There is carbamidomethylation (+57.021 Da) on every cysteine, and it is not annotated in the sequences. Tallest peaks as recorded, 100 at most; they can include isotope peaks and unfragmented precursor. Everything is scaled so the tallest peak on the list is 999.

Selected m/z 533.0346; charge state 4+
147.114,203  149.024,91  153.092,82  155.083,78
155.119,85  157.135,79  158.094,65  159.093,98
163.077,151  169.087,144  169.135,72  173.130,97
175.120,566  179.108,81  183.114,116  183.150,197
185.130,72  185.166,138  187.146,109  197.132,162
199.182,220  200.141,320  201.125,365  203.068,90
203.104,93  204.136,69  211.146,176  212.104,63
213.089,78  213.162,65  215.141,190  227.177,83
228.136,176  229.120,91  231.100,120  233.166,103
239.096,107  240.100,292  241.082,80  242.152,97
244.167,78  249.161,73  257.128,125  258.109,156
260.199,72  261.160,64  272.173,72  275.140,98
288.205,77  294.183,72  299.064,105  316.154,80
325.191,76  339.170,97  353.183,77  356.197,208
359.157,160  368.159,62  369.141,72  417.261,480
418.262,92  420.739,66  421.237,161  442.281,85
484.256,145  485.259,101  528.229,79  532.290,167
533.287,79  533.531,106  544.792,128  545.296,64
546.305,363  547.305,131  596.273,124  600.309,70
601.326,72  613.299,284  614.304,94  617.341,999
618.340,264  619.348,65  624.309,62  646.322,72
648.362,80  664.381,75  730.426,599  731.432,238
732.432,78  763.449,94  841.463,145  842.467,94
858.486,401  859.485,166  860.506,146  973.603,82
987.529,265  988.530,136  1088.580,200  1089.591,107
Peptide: NLQQEISDLTEQIAEGGKR [high]
Calculated mass: 2128.0760 Da
Intensity explained: 68%
Observed mass: 2128.109 Da
Order not shown by the fragments: N1-L2, I6-L9, G16-K18
Matched peaks:
internal IA-CO 157.135
y1-NH3 158.094
internal IS-CO 173.130
y1 175.120
internal IS-H2O 183.114
internal IA 185.130
internal LT-CO 187.146
internal LT-H2O 197.132
a2 200.141
internal IS 201.125
internal SD 203.068
internal TE-CO 203.104
internal TE-H2O 213.089
internal LT 215.141
b2 228.136
internal DL 229.120
internal TE 231.100
internal QE-H2O 240.100
internal LQ 242.152
internal QQ 257.128
internal QE 258.109
internal ISD 316.154
b3-NH3 339.170
b3 356.197
internal TEQ 359.157
y4 417.261
y4 iso1 418.262
y8-H2O++ 420.739
y8-NH3++ 421.237
b4 484.256
y10++ 544.792
y10++ iso1 545.296
y5 546.305
y5 iso1 547.305
b5-NH3 596.273
y6-NH3 600.309
b5 613.299
b5 iso1 614.304
y6 617.341
y6 iso1 618.340
y6 iso2 619.348
y7 730.426
y7 iso1 731.432
y7 iso2 732.432
y8-NH3 841.463
y8-NH3 iso1 842.467
y8 858.486
y8 iso1 859.485
y9 987.529
y9 iso1 988.530
y10 1088.580
y10 iso1 1089.591

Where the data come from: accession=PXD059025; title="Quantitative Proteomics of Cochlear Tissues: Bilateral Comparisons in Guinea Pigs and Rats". Species listed for the study: Rattus norvegicus and Cavia porcellus. Conditions of this sample: run type: fraction series; material: cochlea (whole tissue); health: healthy; extract: SDS-PAGE in-gel trypsin digest; fraction: gel slice 2. The enzyme used for digestion was trypsin. Which instrument and fragmentation? Q Exactive and HCD.